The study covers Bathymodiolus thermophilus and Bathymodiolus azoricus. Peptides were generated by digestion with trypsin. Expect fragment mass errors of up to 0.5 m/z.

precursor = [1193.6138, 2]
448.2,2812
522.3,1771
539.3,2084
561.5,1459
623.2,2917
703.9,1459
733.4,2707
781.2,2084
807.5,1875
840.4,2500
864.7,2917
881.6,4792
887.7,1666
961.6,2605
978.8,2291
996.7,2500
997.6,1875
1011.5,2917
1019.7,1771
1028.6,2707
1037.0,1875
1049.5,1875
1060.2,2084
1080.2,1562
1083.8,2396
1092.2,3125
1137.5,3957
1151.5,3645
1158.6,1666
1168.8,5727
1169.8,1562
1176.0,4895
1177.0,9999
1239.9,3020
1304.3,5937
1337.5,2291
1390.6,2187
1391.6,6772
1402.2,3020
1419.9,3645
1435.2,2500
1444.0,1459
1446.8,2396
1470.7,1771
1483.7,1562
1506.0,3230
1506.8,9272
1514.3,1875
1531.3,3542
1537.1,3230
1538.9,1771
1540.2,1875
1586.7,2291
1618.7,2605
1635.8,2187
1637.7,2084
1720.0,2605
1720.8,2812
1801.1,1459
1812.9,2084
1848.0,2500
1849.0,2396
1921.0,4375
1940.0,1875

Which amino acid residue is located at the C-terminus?
Lysine, i.e. K.

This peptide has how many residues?
Length: 22 residues.

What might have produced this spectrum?
IAQLLQTLDSNNNLDDGIDVSK
How sure: confident

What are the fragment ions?
448.2	y_4
522.3	b_5-NH3
539.3	b_5
561.5	y_5
733.4	y_7
864.7	b_8-NH3
881.6	b_8
961.6	y_9
996.7	b_9
997.6	b_9+i
1028.6	y_19-H2O²⁺
1137.5	y_21²⁺
1390.6	y_13
1538.9	b_14
1618.7	y_15
1635.8	b_15-H2O
1921.0	b_18-H2O

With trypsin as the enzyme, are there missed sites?
None.

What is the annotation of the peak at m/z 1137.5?
m/z 1137.5, ion y_21²⁺, the last 21 residues (AQLLQTLDSNNNLDDGIDVSK), charge 2+.

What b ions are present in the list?
b5, b8, b9 and b14.

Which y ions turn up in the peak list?
y4, y5, y7, y9, y13, y15 and y21.